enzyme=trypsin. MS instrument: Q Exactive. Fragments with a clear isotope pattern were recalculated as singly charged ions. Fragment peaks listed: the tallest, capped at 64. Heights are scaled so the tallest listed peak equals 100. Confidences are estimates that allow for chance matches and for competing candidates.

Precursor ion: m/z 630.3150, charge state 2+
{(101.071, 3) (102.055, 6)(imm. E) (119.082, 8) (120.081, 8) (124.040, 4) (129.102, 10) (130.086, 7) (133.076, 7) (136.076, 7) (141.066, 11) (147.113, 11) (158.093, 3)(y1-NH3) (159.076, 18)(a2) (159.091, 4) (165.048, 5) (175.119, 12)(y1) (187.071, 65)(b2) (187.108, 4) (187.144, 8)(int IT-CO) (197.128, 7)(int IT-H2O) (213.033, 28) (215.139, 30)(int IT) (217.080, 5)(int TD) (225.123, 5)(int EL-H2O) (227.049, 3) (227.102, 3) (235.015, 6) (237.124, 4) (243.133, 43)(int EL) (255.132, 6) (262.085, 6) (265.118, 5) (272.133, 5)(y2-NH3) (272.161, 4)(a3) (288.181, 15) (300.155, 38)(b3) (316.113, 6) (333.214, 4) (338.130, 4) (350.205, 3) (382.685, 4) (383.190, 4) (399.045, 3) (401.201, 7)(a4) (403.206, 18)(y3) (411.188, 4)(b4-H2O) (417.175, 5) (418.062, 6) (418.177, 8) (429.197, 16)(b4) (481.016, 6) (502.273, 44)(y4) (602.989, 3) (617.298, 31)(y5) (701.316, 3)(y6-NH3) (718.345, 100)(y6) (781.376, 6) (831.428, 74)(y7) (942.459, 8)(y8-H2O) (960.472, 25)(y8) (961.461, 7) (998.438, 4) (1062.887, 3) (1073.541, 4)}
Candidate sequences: {"GELEITDVNNR": "very strong"}
Modifications: none
Calculated monoisotopic mass: 1258.6153 Da
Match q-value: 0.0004
Residues the ladder does not order: G1-E2